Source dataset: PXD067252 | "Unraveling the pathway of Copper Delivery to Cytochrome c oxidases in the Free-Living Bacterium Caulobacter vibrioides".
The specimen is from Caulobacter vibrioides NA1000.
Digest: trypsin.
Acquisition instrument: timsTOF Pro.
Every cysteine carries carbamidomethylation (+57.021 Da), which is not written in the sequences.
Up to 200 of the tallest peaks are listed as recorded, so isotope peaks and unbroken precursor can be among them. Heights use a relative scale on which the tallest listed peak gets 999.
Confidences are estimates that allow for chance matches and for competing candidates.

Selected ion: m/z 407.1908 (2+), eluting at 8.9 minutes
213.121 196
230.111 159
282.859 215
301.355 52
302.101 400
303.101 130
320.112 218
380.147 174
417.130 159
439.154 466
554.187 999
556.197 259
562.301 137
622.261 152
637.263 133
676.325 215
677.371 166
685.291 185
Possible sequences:
1) HDGEDLK: 0.85
2) other: 0.15
PTMs: none
Formula: C33H52N10O14
Calculated monoisotopic mass: 812.3664 Da
Error: +0.7 ppm
Explained intensity: 50%
Backbone bonds with an ion: 3 of 6
Measured neutral mass: 812.367 Da
Order not fixed by the main ion series: D2-E4, L6-K7
Annotated peaks:
302.10 internal DGE
303.10 internal DGE M+1
439.15 b4
554.19 b5
676.33 y6